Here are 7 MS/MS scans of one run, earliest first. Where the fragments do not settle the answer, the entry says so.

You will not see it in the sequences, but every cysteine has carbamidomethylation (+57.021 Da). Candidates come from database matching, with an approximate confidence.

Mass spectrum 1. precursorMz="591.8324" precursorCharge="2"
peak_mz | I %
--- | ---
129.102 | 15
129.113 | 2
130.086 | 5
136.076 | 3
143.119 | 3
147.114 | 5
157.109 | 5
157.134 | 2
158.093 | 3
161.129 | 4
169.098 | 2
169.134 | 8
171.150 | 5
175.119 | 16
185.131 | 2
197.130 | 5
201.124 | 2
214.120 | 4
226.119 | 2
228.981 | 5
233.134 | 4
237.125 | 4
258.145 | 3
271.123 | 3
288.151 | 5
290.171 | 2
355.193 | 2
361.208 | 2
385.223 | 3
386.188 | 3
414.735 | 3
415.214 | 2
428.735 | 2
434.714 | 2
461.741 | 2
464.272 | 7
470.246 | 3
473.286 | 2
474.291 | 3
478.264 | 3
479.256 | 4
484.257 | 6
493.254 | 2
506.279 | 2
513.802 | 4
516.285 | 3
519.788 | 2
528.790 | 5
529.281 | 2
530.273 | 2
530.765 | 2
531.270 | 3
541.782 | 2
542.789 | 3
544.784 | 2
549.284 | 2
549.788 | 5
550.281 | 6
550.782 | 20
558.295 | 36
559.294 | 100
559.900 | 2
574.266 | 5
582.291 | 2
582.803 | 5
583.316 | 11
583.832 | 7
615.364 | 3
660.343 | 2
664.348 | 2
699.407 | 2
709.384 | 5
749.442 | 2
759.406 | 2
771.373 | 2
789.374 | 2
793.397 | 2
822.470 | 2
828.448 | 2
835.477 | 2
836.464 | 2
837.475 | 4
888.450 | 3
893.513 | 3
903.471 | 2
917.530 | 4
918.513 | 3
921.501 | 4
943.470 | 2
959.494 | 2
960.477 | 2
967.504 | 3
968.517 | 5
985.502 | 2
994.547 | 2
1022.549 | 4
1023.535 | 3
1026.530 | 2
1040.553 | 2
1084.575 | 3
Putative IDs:
1) RNVNPQLAE(+14.02)K - 0.35
Annotated peaks: 129.10 -> y1-H2O, 129.11 -> a1, 130.09 -> y1-NH3, 147.11 -> y1, 290.17 -> y2, 355.19 -> b6^2, 361.21 -> y3, 474.29 -> y4, 484.26 -> b4, 583.32 -> parent-NH3^2, 699.41 -> y6, 709.38 -> b6, 822.47 -> b7, 893.51 -> b8

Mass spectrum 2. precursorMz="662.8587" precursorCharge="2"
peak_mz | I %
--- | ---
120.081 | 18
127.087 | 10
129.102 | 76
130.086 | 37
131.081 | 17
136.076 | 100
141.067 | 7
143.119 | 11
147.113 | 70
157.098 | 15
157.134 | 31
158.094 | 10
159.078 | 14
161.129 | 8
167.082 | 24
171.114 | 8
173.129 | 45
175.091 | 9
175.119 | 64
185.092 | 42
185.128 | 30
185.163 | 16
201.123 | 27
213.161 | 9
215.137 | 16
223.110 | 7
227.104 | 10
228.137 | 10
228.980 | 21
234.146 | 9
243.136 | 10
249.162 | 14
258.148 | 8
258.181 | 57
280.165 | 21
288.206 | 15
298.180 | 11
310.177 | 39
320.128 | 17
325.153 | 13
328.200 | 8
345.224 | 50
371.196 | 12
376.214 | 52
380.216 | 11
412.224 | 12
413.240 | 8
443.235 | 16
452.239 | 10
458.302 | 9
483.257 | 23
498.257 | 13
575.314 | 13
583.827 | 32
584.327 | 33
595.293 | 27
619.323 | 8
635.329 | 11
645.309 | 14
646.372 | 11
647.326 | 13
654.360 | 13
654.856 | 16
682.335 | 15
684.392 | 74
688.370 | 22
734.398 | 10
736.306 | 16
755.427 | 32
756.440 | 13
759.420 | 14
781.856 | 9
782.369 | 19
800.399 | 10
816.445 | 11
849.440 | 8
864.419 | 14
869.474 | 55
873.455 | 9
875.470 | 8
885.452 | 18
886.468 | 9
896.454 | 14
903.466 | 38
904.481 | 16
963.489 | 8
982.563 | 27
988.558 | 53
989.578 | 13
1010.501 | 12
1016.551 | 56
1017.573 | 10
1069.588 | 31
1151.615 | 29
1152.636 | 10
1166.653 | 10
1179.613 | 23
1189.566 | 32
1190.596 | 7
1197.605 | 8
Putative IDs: unassigned

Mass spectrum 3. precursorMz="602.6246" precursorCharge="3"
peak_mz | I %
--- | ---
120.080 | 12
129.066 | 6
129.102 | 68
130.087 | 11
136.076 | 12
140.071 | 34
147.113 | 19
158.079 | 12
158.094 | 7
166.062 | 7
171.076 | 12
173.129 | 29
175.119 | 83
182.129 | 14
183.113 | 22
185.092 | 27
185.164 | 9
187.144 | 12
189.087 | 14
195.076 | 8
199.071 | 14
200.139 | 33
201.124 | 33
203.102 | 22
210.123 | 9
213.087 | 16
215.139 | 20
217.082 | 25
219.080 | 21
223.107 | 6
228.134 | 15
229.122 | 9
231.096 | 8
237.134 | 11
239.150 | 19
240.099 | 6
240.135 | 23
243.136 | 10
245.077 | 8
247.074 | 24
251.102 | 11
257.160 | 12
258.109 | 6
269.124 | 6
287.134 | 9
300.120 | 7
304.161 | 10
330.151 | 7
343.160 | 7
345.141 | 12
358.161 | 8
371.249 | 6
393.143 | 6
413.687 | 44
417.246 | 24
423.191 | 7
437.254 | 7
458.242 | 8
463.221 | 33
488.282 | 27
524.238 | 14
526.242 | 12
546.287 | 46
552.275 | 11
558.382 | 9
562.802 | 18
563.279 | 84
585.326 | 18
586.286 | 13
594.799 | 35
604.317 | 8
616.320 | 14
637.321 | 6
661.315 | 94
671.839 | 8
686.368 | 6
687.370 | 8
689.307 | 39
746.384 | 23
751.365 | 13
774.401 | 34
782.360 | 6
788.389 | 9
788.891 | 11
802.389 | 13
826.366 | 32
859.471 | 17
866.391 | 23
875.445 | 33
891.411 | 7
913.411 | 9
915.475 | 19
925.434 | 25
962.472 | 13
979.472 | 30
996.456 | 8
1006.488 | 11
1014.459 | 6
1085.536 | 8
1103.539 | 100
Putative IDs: not identified

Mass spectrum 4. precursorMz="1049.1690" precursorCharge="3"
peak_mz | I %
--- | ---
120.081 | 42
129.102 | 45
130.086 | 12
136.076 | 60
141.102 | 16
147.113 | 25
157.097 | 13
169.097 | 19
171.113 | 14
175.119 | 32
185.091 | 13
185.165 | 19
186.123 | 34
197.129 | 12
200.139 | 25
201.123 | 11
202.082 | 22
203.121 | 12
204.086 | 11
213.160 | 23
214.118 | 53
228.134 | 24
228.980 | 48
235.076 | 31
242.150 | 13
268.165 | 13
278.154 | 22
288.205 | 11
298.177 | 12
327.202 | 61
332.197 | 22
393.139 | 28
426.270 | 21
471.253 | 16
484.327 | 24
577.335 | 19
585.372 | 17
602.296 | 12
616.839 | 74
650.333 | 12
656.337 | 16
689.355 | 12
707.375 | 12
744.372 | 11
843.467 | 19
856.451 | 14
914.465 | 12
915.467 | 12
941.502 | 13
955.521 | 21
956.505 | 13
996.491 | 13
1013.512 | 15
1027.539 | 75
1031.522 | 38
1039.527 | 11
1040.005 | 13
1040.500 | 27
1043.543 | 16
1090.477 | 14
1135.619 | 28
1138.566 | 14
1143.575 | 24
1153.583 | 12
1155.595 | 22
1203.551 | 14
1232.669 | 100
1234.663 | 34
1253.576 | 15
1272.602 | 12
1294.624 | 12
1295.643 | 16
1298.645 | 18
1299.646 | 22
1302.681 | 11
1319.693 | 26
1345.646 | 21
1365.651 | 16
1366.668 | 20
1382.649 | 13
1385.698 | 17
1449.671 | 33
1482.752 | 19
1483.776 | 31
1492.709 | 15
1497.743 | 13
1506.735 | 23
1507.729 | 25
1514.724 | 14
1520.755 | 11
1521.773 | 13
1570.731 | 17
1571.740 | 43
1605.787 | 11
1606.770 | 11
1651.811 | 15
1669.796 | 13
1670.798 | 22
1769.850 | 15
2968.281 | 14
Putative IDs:
1) NLKEMNMDNISVSM(+15.99)NSSPPSFNISLVMK isolated at M+2 - 0.90
Chemical formula: C132H219N35O45S4 | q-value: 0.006
Annotated peaks: 120.08 -> imm F, 129.10 -> y1-H2O, 130.09 -> y1-NH3, 147.11 -> y1, 200.14 -> a2, 228.13 -> b2, 278.15 -> y2, 577.34 -> y5, 616.84 -> y11^2, 656.34 -> internal-PPSFNI, 1090.48 -> b9, 1135.62 -> y10, 1203.55 -> b10, 1232.67 -> y11, 1302.68 -> y12-NH3, 1319.69 -> y12, 1449.67 -> y26-H2O^2, 1506.74 -> y27-NH3^2, 1520.76 -> y14

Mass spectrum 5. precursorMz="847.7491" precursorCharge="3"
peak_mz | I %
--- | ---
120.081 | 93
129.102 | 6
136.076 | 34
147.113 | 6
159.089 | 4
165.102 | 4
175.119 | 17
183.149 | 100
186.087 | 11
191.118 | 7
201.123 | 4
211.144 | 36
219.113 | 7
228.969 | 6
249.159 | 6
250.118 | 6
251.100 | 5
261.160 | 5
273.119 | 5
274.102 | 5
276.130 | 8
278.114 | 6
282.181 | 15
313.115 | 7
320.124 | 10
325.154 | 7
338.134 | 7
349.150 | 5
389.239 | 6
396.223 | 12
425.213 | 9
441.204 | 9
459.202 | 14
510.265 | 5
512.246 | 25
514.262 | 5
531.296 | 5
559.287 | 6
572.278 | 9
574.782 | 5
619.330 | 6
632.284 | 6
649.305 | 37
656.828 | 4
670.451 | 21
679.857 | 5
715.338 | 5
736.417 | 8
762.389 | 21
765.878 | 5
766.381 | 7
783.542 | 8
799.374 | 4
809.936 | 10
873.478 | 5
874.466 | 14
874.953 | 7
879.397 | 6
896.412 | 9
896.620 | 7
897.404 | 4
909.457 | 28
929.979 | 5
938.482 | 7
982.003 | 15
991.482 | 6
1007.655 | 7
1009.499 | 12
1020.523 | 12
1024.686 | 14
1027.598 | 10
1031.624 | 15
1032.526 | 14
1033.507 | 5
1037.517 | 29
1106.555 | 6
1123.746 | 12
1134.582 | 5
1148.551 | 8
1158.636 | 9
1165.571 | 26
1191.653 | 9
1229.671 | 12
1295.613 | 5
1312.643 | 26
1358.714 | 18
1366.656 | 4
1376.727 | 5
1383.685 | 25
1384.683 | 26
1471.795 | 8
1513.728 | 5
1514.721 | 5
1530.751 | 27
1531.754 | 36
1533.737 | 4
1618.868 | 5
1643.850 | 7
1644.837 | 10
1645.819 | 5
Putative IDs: no confident match

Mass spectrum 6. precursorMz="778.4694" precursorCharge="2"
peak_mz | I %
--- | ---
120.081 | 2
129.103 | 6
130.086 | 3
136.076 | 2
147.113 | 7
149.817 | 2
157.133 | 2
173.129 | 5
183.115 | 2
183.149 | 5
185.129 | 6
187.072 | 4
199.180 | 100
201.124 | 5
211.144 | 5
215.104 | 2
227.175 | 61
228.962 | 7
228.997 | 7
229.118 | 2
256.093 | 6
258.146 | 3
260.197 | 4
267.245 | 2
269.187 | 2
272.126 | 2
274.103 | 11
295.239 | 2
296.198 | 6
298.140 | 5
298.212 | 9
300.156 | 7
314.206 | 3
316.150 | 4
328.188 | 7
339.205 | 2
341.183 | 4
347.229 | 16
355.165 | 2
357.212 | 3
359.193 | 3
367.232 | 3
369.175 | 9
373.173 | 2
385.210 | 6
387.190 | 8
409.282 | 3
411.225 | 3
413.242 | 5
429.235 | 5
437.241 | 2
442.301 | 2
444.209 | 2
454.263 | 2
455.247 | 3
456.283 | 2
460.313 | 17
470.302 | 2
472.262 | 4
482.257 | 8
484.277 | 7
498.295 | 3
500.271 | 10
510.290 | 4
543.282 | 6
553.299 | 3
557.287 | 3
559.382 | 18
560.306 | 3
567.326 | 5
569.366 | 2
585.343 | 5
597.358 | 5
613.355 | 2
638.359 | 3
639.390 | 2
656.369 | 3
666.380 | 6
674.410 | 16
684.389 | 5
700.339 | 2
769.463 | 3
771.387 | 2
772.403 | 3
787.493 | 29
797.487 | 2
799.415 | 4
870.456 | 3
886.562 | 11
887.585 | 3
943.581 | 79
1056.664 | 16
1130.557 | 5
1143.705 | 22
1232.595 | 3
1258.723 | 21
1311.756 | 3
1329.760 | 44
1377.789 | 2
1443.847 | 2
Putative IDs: unidentified

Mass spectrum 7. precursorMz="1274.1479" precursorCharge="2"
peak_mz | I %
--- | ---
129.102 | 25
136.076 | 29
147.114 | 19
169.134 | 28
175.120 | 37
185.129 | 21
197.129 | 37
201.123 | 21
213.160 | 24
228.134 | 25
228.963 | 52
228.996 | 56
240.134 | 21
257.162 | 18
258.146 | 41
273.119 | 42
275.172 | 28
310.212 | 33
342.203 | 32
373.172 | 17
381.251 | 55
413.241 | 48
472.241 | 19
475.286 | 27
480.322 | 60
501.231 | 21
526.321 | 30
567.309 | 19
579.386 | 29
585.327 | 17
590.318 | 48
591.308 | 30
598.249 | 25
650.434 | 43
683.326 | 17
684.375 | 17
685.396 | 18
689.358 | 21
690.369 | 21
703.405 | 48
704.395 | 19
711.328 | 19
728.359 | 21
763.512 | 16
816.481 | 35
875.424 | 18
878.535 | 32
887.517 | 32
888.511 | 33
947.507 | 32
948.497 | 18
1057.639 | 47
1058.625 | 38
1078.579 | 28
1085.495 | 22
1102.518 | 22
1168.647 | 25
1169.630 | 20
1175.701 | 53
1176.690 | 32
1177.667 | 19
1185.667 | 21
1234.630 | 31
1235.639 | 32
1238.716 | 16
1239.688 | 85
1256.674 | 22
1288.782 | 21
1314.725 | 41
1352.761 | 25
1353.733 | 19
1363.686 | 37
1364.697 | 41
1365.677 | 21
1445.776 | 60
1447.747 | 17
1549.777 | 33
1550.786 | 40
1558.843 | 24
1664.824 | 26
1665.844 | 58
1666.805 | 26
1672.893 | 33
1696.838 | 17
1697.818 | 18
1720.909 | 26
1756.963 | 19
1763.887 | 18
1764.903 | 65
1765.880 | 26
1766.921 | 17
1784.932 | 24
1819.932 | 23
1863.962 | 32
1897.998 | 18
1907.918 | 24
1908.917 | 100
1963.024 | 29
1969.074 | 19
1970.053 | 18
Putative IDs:
1) SGQLDNLM(+15.99)NLMQ(+0.98)QGLALLDTVQK - 0.95
Chemical formula: C107H183N29O38S2 | Precursor mass error: +3.6 ppm | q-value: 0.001
Annotated peaks: 129.10 -> y1-H2O, 147.11 -> y1, 257.16 -> y2-H2O, 258.15 -> y2-NH3, 273.12 -> b3, 275.17 -> y2, 342.20 -> internal-LLD, 413.24 -> internal-ALLD, 475.29 -> y4, 501.23 -> b5, 590.32 -> y5, 598.25 -> b6-NH3, 685.40 -> y6-H2O, 703.41 -> y6, 711.33 -> b7-NH3, 728.36 -> b7, 816.48 -> y7, 887.52 -> y8, 1057.64 -> y10, 1085.50 -> b10-NH3, 1102.52 -> b10, 1168.65 -> y11-NH3, 1185.67 -> y11, 1314.73 -> y12, 1445.78 -> y13, 1558.84 -> y14, 1672.89 -> y15, 1819.93 -> y16

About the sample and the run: Recorded for this sample: organism: Metallosphaera javensis and Candidatus Micrarchaeota ARM-1; material: whole cells; treatment: co-culture with symbiont ARM-1. Proteins were proteolysed with trypsin. MS2 spectra: HCD, acquired on Orbitrap Exploris 480.